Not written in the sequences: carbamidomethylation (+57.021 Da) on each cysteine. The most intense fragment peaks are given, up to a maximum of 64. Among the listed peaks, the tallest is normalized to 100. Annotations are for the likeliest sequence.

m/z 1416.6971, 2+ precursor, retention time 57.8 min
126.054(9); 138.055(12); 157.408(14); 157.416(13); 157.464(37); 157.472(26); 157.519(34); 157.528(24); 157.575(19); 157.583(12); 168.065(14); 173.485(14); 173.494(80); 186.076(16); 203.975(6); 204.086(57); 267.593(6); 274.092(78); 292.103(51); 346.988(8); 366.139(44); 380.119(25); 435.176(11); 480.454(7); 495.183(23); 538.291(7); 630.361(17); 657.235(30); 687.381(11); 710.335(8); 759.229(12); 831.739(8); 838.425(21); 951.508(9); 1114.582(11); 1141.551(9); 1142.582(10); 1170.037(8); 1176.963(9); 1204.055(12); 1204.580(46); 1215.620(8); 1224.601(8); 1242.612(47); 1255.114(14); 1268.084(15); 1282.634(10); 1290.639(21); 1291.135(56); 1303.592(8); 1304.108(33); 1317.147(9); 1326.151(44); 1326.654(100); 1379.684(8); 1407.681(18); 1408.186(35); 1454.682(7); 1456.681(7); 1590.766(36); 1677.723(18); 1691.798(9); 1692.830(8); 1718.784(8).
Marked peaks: 538.291 -> y5; 710.335 -> y7; 838.425 -> y8; 951.508 -> y9; 1114.582 -> y10; 1215.620 -> y11; 1590.766 -> y14; 1691.798 -> y15; 1204.055 -> y22²⁺; 1268.084 -> y23²⁺; 1303.592 -> y24²⁺; 630.361 -> b6; 687.381 -> b7; 1141.551 -> b11; 1242.612 -> b12; 1454.682 -> b14; 1718.784 -> b16; 1204.580 -> b22²⁺; 1255.114 -> b23²⁺; 1290.639 -> b24²⁺; 1326.151 -> b25²⁺; 1224.601 -> b12-H2O; 1317.147 -> b25-H2O²⁺; 1407.681 -> p-H2O²⁺; 1408.186 -> p-NH3²⁺; 1291.135 -> b24²⁺ M+1; 1326.654 -> b25²⁺ M+1
Call: ILAQGFGPDNQTPDYTYLKGDITAAY (0.99)
Molecular formula: C129H190N30O42 | Calculated mass: 2831.3654 Da | Matched intensity: 43% | Measured neutral mass: 2831.380 Da | Termini: one end was not made by the enzyme

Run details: Enzyme: trypsin. Spectra were recorded on Orbitrap Fusion using HCD fragmentation.